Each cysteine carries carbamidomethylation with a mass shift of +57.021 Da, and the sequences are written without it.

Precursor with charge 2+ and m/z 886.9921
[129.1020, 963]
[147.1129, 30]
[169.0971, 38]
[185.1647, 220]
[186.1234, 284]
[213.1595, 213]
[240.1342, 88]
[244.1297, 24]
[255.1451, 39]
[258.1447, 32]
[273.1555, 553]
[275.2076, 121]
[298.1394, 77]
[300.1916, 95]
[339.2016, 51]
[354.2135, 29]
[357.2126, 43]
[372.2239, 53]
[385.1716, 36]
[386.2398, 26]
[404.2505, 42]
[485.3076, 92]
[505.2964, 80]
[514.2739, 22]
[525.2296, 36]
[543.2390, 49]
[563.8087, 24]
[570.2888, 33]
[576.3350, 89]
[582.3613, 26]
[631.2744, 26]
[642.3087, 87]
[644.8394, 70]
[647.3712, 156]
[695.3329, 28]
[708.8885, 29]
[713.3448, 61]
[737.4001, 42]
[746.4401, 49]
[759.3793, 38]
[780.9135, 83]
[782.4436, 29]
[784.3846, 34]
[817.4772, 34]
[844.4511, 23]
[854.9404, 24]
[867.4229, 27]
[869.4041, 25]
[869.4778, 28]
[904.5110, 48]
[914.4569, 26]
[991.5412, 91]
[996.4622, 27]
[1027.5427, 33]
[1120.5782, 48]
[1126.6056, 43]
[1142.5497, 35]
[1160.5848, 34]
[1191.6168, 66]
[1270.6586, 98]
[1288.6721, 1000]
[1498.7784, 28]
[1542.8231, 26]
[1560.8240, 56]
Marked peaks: y1 147.1129, y2 275.2076, y3 404.2505, y4 505.2964, y5 576.3350, y6 647.3712, y7 746.4401, y8 817.4772, y9 904.5110, y10 991.5412, y11 1120.5782, y12 1191.6168, y13 1288.6721, y13++ 644.8394, y14++ 708.8885, y15++ 737.4001, y16 1560.8240, y16++ 780.9135, b2 213.1595, b3 300.1916, b4 357.2126, b5 485.3076, b6 582.3613, b8 782.4436, b9 869.4778, b11 1027.5427, b11++ 514.2739, b12 1126.6056, b12++ 563.8087, b16 1498.7784, y1-H2O 129.1020, y3-H2O 386.2398, y13-H2O 1270.6586, y16-H2O 1542.8231, b4-H2O 339.2016, a2 185.1647, PA internal 169.0971, GK internal 186.1234, EK-H2O internal 240.1342, VSG internal 244.1297, SGK-H2O internal 255.1451, EK internal 258.1447, SGK internal 273.1555, PAE internal 298.1394, GKPA internal 354.2135, VSGK internal 372.2239, PAES internal 385.1716, PAESSA internal 543.2390
Possible sequences: {"LVSGKPAESSAVAATEKK": "99%"}
Modifications: none; Formula: C76H133N21O27; Intensity explained: 91%; Source protein: NADH dehydrogenase [ubiquinone] 1 alpha subcomplex subunit 7 (NDUFA7, O95182); Taxon: Homo sapiens; Neutral mass: 1771.970 Da; Residues the ladder does not order: L1-V2

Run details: The sample originates from Homo sapiens. Conditions of this sample: clinical group: histologically normal; time: adult; material: frontal cortex; extract: basic reversed-phase peptide fractionation; method: basic reversed-phase fractionation, LTQ Orbitrap Elite; fraction: 11. Method used for fragmentation: HCD.